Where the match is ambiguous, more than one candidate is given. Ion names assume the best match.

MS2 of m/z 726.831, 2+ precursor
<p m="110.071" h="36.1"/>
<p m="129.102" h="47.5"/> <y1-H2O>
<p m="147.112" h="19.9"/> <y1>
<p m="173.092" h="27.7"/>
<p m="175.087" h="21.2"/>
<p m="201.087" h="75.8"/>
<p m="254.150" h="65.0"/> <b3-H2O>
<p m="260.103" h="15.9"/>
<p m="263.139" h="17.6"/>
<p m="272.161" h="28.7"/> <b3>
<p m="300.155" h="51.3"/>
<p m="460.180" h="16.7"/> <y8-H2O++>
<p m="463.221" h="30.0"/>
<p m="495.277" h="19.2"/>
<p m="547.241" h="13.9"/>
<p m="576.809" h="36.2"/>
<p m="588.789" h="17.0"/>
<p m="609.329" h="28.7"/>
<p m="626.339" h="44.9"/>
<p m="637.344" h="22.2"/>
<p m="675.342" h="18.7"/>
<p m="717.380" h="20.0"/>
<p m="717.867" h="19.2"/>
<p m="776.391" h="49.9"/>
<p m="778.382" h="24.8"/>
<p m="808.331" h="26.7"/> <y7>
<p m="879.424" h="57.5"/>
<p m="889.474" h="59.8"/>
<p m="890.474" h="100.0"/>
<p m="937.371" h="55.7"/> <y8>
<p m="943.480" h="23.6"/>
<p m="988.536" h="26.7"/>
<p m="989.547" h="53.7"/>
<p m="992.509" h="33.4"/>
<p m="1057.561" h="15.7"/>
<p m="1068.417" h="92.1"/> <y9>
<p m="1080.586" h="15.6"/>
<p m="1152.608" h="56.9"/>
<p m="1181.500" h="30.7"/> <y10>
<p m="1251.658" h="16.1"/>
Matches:
1. GTLLMENDSDETK, high
Chemical formula: C58H97N15O26S
Calculated mass: 1451.6450 Da
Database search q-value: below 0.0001
Protein match: UTP--glucose-1-phosphate uridylyltransferase (Amuc_1741, B2UMK3)
Location: 439-451
Taxon: Akkermansia muciniphila
Measured neutral mass: 1451.647 Da
Stretches of unproven order: G1-L3, N7-T12
Probably co-isolated: AEVYVLTKEEGGR, 2+, precursor 725.88. Ions: b2 201.087, b3 300.155, b4 463.221, y6 675.342, y7 776.391, y8 889.474, y9 988.536

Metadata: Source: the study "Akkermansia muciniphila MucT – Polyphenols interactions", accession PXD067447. Sample origin: Akkermansia muciniphila ATCC BAA-835. Peptides were generated by digestion with trypsin. MS2 spectra: HCD, acquired on Orbitrap Exploris 480.